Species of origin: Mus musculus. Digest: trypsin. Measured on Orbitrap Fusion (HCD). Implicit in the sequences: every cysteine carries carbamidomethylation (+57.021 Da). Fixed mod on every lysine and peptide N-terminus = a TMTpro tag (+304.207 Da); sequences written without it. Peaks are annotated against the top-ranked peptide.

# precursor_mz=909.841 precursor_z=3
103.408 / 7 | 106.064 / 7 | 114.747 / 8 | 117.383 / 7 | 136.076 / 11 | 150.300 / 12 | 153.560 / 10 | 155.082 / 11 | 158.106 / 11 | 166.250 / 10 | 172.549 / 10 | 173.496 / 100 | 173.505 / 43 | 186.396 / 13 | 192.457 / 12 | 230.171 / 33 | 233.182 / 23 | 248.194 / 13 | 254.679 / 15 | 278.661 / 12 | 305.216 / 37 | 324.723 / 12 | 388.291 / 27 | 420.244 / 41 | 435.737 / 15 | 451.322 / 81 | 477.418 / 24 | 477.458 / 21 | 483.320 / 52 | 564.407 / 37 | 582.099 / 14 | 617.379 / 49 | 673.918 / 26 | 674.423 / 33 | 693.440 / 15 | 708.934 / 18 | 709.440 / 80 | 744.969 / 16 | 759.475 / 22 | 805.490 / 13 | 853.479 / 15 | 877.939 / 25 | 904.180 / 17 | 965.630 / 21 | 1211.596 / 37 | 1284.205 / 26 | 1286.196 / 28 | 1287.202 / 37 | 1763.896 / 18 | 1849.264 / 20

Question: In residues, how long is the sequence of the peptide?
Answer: 16 amino acid residues.

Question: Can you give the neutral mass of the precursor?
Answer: It comes to 2726.501 Da, via (m/z − 1.00728) × 3.

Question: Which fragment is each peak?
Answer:
451.322  y1 +K
564.407  y2 +L
853.479  y4 +CE
1211.596  y7 +NED
420.244  b1 +D
965.630  b3 +LK
483.320  b3++
617.379  b6++ +PGN
673.918  b7++ +L
709.440  b8++ +A
904.180  p-NH3+++
305.216  whole tag
674.423  b7++ isotope

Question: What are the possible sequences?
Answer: DLKPGNLAVNEDCELK (99%)

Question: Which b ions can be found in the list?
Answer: b1, b3, b6, b7 and b8.

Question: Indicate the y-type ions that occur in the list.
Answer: y1, y2, y4 and y7.